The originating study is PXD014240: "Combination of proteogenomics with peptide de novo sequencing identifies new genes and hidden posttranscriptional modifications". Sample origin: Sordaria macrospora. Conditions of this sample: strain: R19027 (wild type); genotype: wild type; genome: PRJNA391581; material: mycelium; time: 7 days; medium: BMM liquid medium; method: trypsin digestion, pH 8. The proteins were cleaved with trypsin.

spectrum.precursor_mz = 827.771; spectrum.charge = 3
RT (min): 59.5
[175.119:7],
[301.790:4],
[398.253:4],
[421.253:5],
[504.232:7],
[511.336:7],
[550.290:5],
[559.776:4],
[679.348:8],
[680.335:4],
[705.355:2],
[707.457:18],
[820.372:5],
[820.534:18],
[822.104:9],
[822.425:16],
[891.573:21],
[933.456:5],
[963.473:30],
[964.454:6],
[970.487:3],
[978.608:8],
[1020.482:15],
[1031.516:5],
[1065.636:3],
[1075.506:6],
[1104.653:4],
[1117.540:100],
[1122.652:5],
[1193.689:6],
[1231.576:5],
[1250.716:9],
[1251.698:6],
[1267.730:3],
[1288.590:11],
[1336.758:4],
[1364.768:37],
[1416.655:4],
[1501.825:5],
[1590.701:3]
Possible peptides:
1) AAVRIPVIASSGAGNPGHFEEVFR, probability 0.99
Calculated monoisotopic mass: 2480.2924 Da
Share of listed intensity explained: 83%
Cleavages seen: 17 of 23
Protein's organism: Sordaria macrospora
Neutral mass: 2480.291 Da
Peak labels: 175.119 -> y1, 398.253 -> b4, 421.253 -> y3, 511.336 -> b5, 550.290 -> y4, 679.348 -> y5, 680.335 -> y12^2+, 707.457 -> b7, 820.534 -> b8, 822.104 -> p-NH3^3+, 891.573 -> b9, 963.473 -> y7, 978.608 -> b10, 1020.482 -> y8, 1065.636 -> b11, 1104.653 -> b12-H2O, 1117.540 -> y9, 1122.652 -> b12, 1193.689 -> b13, 1231.576 -> y10, 1250.716 -> b14, 1288.590 -> y11, 1336.758 -> a15, 1364.768 -> b15, 1416.655 -> y13, 1501.825 -> b17-NH3, 1590.701 -> y15